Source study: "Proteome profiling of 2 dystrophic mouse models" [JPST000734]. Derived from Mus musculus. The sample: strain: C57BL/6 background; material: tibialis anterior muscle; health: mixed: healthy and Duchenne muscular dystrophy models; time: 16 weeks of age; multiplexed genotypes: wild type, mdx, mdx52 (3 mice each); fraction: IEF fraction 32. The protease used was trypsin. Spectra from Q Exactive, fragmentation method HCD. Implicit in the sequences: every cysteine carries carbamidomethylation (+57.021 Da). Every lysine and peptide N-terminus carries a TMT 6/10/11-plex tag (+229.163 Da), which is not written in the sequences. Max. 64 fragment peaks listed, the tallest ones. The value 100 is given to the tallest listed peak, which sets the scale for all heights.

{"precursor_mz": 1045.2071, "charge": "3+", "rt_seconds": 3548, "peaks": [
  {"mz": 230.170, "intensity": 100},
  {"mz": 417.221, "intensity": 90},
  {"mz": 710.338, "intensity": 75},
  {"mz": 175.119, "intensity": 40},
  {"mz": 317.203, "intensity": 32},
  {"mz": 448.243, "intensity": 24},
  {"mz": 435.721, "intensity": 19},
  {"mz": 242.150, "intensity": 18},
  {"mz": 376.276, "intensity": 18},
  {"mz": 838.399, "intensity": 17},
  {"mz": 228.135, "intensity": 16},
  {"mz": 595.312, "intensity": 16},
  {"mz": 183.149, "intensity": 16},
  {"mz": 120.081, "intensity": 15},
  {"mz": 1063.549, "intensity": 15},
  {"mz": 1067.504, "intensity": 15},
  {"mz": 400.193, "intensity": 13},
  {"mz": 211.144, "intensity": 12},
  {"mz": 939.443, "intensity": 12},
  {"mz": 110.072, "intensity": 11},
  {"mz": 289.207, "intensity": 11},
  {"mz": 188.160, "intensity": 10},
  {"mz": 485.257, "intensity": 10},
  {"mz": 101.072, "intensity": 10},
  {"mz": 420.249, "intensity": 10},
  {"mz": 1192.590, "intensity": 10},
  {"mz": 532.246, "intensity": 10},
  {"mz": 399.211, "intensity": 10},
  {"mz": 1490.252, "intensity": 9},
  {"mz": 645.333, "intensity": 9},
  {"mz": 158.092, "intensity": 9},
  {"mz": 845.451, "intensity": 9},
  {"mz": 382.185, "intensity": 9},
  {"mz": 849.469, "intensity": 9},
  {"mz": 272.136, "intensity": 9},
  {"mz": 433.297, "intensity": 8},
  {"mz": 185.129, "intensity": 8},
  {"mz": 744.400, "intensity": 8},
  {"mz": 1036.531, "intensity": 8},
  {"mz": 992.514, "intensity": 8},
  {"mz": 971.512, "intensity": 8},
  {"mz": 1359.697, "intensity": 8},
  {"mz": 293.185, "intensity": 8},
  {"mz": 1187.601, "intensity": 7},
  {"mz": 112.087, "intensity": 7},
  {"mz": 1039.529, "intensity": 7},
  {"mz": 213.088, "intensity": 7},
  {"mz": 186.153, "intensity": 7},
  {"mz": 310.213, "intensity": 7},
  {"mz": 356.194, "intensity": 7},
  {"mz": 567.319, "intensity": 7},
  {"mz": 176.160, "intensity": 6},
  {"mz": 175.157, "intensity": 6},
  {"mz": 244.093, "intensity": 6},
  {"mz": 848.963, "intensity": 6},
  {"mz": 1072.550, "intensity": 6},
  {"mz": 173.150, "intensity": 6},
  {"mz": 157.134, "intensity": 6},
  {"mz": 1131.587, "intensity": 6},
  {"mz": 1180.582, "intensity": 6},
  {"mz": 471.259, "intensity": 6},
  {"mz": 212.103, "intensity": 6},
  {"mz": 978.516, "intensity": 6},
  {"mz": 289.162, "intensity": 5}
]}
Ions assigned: 175.12 (y1); 289.16 (y2); 417.22 (y3); 532.25 (y4); 645.33 (y5); 744.40 (y6); 845.45 (y7); 992.51 (y8); 1063.55 (y9); 1192.59 (y10); 848.96 (y12²⁺); 317.20 (b1); 448.24 (b2); 595.31 (b3); 710.34 (b4); 838.40 (b5); 939.44 (b6); 1067.50 (b7); 1180.58 (b8); 971.51 (b12²⁺); 158.09 (y1-NH3); 272.14 (y2-NH3); 399.21 (y3-H2O); 400.19 (y3-NH3); 289.21 (a1); 420.25 (a2); 567.32 (a3); 1039.53 (precursor-NH3³⁺); 242.15 (int. QI); 244.09 (int. DQ); 471.26 (int. QTQI); 101.07 (Imm-Q); 112.09 (Imm-R-NH3); 120.08 (Imm-F); 230.17 (intact tag); 849.47 (y12²⁺ 13C)
Top hit: SMFDQTQIQEFKEAFTVIDQNR, probability 0.99
Modifications: only the fixed ones
Calculated monoisotopic mass: 3132.5956 Da
Mass error: +1.2 ppm
From protein: Myosin regulatory light chain 11 (Myl11, P97457)
Taxon: Mus musculus
Observed mass: 3132.599 Da
Peptide ends: one end was not made by the enzyme